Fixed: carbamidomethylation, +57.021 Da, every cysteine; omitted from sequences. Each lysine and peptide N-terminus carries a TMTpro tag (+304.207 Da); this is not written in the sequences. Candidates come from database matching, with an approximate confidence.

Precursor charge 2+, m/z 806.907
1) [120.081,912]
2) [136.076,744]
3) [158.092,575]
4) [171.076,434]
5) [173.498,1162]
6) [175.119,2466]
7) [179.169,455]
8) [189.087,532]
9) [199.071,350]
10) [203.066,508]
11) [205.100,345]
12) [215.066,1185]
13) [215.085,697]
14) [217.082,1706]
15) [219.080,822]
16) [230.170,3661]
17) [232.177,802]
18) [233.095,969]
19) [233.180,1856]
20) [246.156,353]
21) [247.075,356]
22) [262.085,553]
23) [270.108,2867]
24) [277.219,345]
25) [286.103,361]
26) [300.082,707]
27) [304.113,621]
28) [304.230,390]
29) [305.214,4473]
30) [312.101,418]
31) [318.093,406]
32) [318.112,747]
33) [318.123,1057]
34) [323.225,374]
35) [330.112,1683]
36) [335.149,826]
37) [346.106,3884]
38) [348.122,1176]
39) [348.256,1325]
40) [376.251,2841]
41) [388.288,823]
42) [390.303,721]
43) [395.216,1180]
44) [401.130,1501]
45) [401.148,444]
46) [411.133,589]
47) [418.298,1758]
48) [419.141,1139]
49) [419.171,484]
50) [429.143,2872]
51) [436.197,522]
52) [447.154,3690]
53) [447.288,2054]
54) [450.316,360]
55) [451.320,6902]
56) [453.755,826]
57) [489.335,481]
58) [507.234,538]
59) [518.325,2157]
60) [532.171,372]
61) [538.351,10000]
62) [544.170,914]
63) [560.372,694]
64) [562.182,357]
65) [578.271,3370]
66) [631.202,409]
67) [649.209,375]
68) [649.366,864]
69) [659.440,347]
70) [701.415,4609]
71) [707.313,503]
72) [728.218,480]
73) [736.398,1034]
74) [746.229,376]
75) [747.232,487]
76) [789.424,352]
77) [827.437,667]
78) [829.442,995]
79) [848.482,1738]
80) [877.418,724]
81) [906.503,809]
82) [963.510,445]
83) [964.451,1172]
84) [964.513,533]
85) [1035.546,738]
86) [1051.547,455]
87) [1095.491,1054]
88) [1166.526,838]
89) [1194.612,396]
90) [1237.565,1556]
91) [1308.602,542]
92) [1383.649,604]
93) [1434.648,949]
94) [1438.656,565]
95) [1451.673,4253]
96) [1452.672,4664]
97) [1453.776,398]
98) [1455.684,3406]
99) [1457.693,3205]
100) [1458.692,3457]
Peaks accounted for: y1-NH3 at 158.092, y1 at 175.119, whole tag at 305.214, y2-NH3 at 318.123, y2 at 335.149, a1 at 348.256, b1 at 376.251, y3-NH3 at 419.171, y3 at 436.197, b2 at 447.288, y4 at 507.234, b3 at 518.325, y5 at 578.271, b4 at 649.366, y6 at 707.313, b5 at 736.398, b6-H2O at 789.424, y8 at 877.418, b7 at 906.503, y9 at 964.451, b8 at 1035.546, y10 at 1095.491, y11 at 1166.526, y12 at 1237.565
Proposed peptide: AAAMSAVEAATCR
Confidence in the match: 0.99
Modifications: only the fixed ones | Theoretical neutral mass: 1611.8034 Da | Cleavages seen: 11 of 12 | Organism: Rattus norvegicus | Measured neutral mass: 1611.799 Da | Order not shown by the fragments: A6-V7

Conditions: Sampled organism(s): Rattus norvegicus. The protein sample was treated with trypsin for digestion. These are HCD spectra acquired on Orbitrap Fusion.